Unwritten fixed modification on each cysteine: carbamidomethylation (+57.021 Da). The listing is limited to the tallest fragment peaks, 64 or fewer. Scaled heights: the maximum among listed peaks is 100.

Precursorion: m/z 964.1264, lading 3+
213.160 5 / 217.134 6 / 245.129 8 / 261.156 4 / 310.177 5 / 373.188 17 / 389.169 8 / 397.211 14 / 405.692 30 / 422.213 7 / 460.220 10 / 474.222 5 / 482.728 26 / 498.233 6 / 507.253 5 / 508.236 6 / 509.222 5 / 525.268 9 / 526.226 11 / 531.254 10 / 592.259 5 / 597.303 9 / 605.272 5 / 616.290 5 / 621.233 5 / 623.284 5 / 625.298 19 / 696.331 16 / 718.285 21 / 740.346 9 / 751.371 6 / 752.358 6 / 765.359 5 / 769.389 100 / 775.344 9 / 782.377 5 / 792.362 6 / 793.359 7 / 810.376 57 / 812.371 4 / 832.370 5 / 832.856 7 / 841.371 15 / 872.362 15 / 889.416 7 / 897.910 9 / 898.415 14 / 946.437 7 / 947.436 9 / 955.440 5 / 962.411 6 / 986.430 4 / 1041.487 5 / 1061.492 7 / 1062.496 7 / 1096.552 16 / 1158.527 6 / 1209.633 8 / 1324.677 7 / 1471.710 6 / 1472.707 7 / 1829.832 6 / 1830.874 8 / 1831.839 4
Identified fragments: y6+ (769.389), b8+ (810.376), b8++ (405.692), b10++ (482.728), PPCTFD internal (718.285), b6+ (625.298), PFQ internal (373.188), b7+ (696.331), y9+ (1096.552), b16++ (841.371), b17++ isotope (898.415), y3+ (397.211), b5+ (526.226), PFQS internal (460.220), b11++ (531.254), b10-NH3+ (947.436), y4+ (525.268), b17++ (897.910), a6+ (597.303), b15-NH3++ (775.344), PF internal (245.129), y10+ (1209.633), b4+ (389.169), b10-H2O+ (946.437), b8-NH3+ (793.359), y11+ (1324.677), b11+ isotope (1062.496), b9-H2O+ (889.416), b16-NH3++ (832.856), b11+ (1061.492), HVAN internal (422.213), a5+ (498.233), y4-NH3+ (508.236), y6-NH3+ (752.358), PF-CO internal (217.134), b8-H2O+ (792.362), y6-H2O+ (751.371), b10-NH3++ (474.222), y2+ (310.177), PCTFD internal (621.233), PFQSY internal (623.284), y4-H2O+ (507.253), PGPPC internal (509.222), a8+ (782.377), b16-H2O++ (832.370), y16-NH3++ (955.440)
Top candidate: GHGHHVANPGPPCTFDLMPVPFQSYK, probability 98%
Formula: C131H188N36O35S2
Mass error: +3.3 ppm
Bond coverage: 14 of 25
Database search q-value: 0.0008
Protein match: Deltamethrin resistance protein prag01 domain-containing protein (CELE_F23H11.5, O01917)
Observed mass: 2889.357 Da
Cleavage: one end was not made by the enzyme

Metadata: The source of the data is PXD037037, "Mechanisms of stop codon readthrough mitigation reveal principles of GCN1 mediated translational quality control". The study covers Caenorhabditis elegans and Homo sapiens. Protease used: trypsin. Mass spectrometer Q Exactive HF, fragmentation HCD.